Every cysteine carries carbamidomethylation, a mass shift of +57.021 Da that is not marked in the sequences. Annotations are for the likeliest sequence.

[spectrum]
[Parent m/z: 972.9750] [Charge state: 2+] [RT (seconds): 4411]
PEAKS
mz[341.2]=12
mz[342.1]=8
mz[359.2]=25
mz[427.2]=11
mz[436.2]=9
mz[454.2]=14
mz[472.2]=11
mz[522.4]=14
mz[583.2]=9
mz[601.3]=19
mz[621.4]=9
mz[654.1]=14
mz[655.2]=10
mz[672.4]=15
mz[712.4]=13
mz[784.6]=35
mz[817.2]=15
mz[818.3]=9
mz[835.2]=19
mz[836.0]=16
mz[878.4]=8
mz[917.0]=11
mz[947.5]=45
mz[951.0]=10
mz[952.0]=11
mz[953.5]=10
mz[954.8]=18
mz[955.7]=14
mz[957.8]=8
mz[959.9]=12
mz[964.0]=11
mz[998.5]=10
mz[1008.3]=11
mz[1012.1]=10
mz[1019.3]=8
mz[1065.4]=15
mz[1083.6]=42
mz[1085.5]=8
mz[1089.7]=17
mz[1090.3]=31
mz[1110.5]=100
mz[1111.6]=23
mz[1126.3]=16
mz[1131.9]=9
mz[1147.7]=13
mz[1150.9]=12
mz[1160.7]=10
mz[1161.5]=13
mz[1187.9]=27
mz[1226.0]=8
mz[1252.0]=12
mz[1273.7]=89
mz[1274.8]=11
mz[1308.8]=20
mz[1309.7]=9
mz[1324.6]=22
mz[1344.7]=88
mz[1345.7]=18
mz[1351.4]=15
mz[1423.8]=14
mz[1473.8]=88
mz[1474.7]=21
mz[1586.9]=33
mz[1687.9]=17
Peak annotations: b3-H2O = 341.2, b3 = 359.2, b4-H2O = 454.2, b4 = 472.2, y4 = 522.4, b5-H2O = 583.2, b5 = 601.3, y5 = 621.4, b6 = 672.4, y6 = 784.6, y7 = 947.5, p-H2O++ = 964.0, b8 = 998.5, y8 = 1110.5, y8 iso1 = 1111.6, b9 = 1161.5, y9 = 1273.7, y9 iso1 = 1274.8, b10 = 1324.6, y10 = 1344.7, y10 iso1 = 1345.7, y11 = 1473.8, y11 iso1 = 1474.7, y12 = 1586.9, y13 = 1687.9
Peptide: CPTLEAYYYYVYLVK
Match confidence: 99%
PTMs: only the fixed ones
Explained intensity: 58%
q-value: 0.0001
Protein match: Mitochondrial SSU ribosomal protein (Tb11.02.0130, Q386Q7)
Residues the ladder does not order: C1-P2, Y12-K15

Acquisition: Origin (species): Trypanosoma brucei brucei TREU927. Sample details: strain: TREU927; material: affinity-purified mitoribosomal small subunit assembly intermediate. The sample was digested using trypsin. The mass spectrometer was LTQ Orbitrap Elite. Fragment tolerance: 0.5 m/z.